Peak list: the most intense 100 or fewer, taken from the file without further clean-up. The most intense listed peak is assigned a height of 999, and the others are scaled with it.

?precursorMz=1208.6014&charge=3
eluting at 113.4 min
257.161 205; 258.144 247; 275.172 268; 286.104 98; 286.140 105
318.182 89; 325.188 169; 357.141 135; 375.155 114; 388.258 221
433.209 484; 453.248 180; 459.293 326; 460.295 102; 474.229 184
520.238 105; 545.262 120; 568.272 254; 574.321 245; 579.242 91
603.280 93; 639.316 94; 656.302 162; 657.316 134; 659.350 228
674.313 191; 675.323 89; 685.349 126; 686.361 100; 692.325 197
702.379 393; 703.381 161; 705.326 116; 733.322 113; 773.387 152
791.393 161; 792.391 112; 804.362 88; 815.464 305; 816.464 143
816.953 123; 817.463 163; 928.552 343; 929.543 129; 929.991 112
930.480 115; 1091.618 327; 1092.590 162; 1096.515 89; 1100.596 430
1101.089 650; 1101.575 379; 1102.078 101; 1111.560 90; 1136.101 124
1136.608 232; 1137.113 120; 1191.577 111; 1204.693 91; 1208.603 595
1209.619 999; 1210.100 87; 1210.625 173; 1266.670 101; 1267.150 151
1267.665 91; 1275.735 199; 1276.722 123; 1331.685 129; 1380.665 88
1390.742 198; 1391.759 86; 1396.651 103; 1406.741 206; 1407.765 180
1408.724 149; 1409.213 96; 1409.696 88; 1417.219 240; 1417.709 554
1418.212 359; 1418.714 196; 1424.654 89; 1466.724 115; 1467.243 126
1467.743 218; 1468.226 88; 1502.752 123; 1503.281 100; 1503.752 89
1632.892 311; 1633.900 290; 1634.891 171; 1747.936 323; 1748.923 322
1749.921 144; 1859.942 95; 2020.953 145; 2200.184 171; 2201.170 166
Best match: FGLDSTAVGDEGGFAPNIQN(+0.98)NKDALYLIQDAIQK
Posterior probability: 95%
Mods: deamidation on N20
Precursor mass error: +0.9 ppm
Observed mass: 3622.782 Da
Residues whose order the peaks leave open: F1-L3, T6-A7, G9-E11, G12-F14, P16-Q19, N21-K22, Q33-K34
Matched peaks: y2+ at 275.172; y3+ at 388.258; y4+ at 459.293; y5+ at 574.321; y6+ at 702.379; y7+ at 815.464; y8+ at 928.552; y9+ at 1091.618; y10+ at 1204.693; y11+ at 1275.735; y12+ at 1390.742; y14+ at 1632.892; y14++ at 816.953; y15+ at 1747.936; y19+ at 2200.184; y19++ at 1100.596; y20++ at 1136.101; y23++ at 1266.670; y26++ at 1417.219; y27++ at 1466.724; b3+ at 318.182; b4+ at 433.209; b5+ at 520.238; b7+ at 692.325; b8+ at 791.393; b15+ at 1424.654; y2-H2O+ at 257.161; y2-NH3+ at 258.144; y6-NH3+ at 685.349; y16-NH3++ at 929.991; b6-H2O+ at 603.280; b7-H2O+ at 674.313; b8-H2O+ at 773.387; b27-NH3++ at 1396.651; prec+++ at 1208.603; int(GLD) at 286.140; int(PNI) at 325.188; int(DSTA) at 375.155; int(PNIQ) at 453.248; int(PNIQN(+0.98)) at 568.272; y4+ isotope at 460.295; b7-H2O+ isotope at 675.323; y6+ isotope at 703.381; b8+ isotope at 792.391; y7+ isotope at 816.464; y19++ isotope at 1101.089; y20++ isotope at 1136.608; y20++ 2nd isotope at 1137.113; y26++ isotope at 1417.709; y26++ 2nd isotope at 1418.212; y26++ 3rd isotope at 1418.714; y14+ isotope at 1633.900; y14+ 2nd isotope at 1634.891; y19+ isotope at 2201.170

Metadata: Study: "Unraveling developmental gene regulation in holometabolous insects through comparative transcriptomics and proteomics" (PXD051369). The biological material was derived from Bombyx mori. Experimental condition: material: whole animal; time: egg, freshly laid (white); stage: egg. Digestion of the proteins employed trypsin. MS instrument: Orbitrap Exploris 480 | fragmentation: HCD.